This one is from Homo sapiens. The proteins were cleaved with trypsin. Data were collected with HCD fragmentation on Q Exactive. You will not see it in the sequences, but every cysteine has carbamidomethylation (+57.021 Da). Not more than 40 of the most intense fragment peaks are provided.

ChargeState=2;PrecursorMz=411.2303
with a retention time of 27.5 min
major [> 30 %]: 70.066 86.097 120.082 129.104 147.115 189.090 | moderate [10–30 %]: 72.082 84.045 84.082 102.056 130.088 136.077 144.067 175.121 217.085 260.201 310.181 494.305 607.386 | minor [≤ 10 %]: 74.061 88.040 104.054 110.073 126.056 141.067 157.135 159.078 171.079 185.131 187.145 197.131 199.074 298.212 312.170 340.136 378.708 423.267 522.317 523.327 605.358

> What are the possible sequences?
1. SEFPTLK (85%)

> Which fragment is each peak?
70.066 [imm(P)], 74.061 [imm(T)], 84.045 [imm(E-H2O)], 84.082 [imm(K-NH3)], 86.097 [imm(L/I)], 102.056 [imm(E)], 120.082 [imm(F)], 129.104 [y1-H2O], 130.088 [y1-NH3], 147.115 [y1], 189.090 [a2], 199.074 [b2-H2O], 217.085 [b2], 260.201 [y2], 605.358 [y5]